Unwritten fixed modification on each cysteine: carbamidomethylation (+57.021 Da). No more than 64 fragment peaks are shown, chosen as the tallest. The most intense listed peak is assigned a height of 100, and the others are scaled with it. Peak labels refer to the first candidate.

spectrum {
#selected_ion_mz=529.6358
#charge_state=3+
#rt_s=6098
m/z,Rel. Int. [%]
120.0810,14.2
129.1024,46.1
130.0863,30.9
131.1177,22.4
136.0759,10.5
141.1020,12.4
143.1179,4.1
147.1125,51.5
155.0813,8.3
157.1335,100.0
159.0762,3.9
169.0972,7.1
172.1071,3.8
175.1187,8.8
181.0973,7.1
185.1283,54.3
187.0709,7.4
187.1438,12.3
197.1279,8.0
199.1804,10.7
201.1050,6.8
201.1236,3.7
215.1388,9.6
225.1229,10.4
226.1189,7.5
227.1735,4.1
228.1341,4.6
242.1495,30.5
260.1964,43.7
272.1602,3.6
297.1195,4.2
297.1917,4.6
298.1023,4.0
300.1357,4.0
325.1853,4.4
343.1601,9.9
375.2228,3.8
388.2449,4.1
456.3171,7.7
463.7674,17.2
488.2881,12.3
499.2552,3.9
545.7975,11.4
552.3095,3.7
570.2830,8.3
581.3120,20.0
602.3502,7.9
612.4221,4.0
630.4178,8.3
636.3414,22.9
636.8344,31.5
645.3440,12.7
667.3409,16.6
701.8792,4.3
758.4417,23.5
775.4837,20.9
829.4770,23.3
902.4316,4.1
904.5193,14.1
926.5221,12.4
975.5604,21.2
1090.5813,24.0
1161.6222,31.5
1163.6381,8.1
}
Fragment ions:
147.1125: y1
260.1964: y2
456.3171: y4
612.4221: y5
775.4837: y6
388.2449: y6++
904.5193: y7
975.5604: y8
488.2881: y8++
1090.5813: y9
545.7975: y9++
1161.6222: y10
581.3120: y10++
645.3440: y11++
701.8792: y12++
185.1283: b2
129.1024: y1-H2O
130.0863: y1-NH3
636.3414: y11-H2O++
636.8344: y11-NH3++
157.1335: a2
159.0762: AD-CO internal
187.0709: AD internal
197.1279: PV internal
199.1804: LL-CO internal
227.1735: LL internal
242.1495: LQ internal
136.0759: Imm-Y
Possible sequences:
#1 ALLQADAEYRPVLK (firm, 99%)
Molecular formula: C72H119N19O21
Theoretical neutral mass: 1585.8828 Da
Error: +1.7 ppm
Intensity explained: 67%
Order not fixed by the main ion series: A1-L2, P11-V12

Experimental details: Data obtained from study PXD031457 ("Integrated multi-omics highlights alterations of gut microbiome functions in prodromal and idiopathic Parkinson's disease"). Multi-omics study (metagenomics, metatranscriptomics, metabolomics and metaproteomics) of fecal microbiomes from people with Parkinson's disease, people with idiopathic REM sleep behaviour disorder (a prodrome of Parkinson's disease) and healthy controls. These runs are label-free metaproteomics of stool samples, aimed at functional differences of the gut microbiome between the groups. Recorded for this sample: organism: human gut metagenome; material: feces; clinical group: idiopathic REM sleep behaviour disorder. Proteolytic enzyme: trypsin. Tandem mass spectra were obtained on Q Exactive HF.